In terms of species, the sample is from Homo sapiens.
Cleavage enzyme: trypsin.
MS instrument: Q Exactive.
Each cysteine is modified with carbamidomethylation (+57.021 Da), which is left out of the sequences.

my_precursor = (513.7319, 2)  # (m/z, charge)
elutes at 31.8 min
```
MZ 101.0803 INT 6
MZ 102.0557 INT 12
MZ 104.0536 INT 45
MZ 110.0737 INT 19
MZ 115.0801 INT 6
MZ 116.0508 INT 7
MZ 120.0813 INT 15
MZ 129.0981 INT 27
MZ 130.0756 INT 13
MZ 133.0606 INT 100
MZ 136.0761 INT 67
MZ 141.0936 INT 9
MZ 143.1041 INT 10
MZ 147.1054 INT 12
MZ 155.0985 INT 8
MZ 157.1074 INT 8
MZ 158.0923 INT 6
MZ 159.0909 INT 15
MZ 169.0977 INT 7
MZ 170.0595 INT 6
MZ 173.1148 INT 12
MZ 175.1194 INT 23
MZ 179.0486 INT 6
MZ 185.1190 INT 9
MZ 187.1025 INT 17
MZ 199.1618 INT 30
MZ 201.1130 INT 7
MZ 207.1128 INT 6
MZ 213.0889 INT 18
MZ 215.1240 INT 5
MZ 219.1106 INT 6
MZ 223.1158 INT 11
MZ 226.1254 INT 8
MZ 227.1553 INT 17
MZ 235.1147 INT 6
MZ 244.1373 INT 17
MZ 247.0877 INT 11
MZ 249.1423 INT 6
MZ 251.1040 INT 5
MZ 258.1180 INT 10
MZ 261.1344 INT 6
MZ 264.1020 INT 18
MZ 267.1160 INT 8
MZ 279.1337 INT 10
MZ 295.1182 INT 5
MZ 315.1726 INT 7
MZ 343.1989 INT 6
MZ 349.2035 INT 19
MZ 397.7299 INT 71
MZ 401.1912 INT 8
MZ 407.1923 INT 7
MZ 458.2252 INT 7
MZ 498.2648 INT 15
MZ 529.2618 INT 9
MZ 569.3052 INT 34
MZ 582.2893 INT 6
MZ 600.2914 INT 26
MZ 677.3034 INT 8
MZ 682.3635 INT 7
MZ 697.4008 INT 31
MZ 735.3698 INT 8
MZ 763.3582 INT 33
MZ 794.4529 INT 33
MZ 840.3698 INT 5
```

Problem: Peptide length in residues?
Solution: It contains 9 residues.

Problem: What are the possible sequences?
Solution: KDVDAAYMN [0.99]

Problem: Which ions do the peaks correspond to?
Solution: 104.0536 = immonium M; 133.0606 = y1; 136.0761 = immonium Y; 264.1020 = y2; 343.1989 = b3; 458.2252 = b4; 529.2618 = b5; 582.2893 = b6-18; 600.2914 = b6; 735.3698 = a7; 763.3582 = b7

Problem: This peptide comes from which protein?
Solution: Keratin, type II cytoskeletal 75 (KRT75, O95678), residues 258 to 266 (shared; other genes: 5).